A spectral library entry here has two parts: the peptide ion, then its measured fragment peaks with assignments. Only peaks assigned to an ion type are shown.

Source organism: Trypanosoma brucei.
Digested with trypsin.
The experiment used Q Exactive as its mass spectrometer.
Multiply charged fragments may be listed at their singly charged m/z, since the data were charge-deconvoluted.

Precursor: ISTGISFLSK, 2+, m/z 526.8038
120.081 ... 76% [immonium F]
129.103 ... 100% [y1-H2O]
130.087 ... 38% [y1-NH3]
147.113 ... 60% [y1]
173.129 ... 79% [a2]
201.124 ... 59% [b2]
234.145 ... 31% [y2]
347.230 ... 29% [y3]
581.332 ... 69% [y5]
751.438 ... 71% [y7]
852.486 ... 84% [y8]
939.520 ... 88% [y9]
Chance of being right: 99%

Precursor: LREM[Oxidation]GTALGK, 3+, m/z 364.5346
102.056 ... 23% [immonium E]
129.103 ... 100% [y1-H2O]
130.087 ... 31% [y1-NH3]
147.113 ... 38% [y1]
186.124 ... 26% [y2-H2O]
204.135 ... 43% [y2]
253.165 ... 19% [b2-NH3]
317.219 ... 22% [y3]
347.186 ... 9% [y7++]
388.252 ... 30% [y4]
399.236 ... 13% [b3]
Chance of being right: 99%

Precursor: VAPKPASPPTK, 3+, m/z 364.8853
129.103 ... 84% [y1-H2O]
130.086 ... 3% [y1-NH3]
141.102 ... 7% [int AP-CO]
143.118 ... 39% [a2]
147.113 ... 7% [y1]
169.098 ... 6% [int AP]
171.113 ... 20% [b2]
221.637 ... 3% [y4++]
226.155 ... 29% [int PK]
248.160 ... 3% [y2]
256.129 ... 1% [int PAS]
345.214 ... 7% [y3]
384.224 ... 1% [int KPAS]
404.733 ... 1% [y8-NH3++]
424.256 ... 4% [y4-H2O]
442.267 ... 38% [y4]
481.278 ... 4% [int PKPAS]
529.299 ... 10% [y5]
600.333 ... 3% [y6]
679.379 ... 5% [y7-H2O]
697.389 ... 100% [y7]
825.483 ... 9% [y8]
922.532 ... 3% [y9]
993.573 ... 5% [y10]
Chance of being right: 99%

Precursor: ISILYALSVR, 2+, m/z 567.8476
136.076 ... 38% [immonium Y]
173.129 ... 18% [a2]
175.119 ... 30% [y1]
183.113 ... 8% [b2-H2O]
199.181 ... 28% [int IL-CO]
201.124 ... 28% [b2]
227.176 ... 13% [int IL]
296.198 ... 36% [b3-H2O]
314.208 ... 14% [b3]
361.220 ... 8% [y3]
474.305 ... 13% [y4]
545.342 ... 39% [y5]
708.405 ... 100% [y6]
821.490 ... 69% [y7]
934.571 ... 24% [y8]
1021.605 ... 34% [y9]
Chance of being right: 99%

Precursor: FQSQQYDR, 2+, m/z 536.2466
101.071 ... 7% [immonium Q]
120.081 ... 92% [immonium F]
136.076 ... 9% [immonium Y]
175.119 ... 27% [y1]
216.097 ... 4% [int QS]
259.108 ... 9% [b2-NH3]
276.134 ... 14% [b2]
290.147 ... 3% [y2]
564.247 ... 4% [y4-NH3]
581.266 ... 8% [y4]
692.303 ... 4% [y5-NH3]
709.329 ... 10% [y5]
796.359 ... 100% [y6]
907.391 ... 17% [y7-NH3]
924.413 ... 6% [y7]
Chance of being right: 99%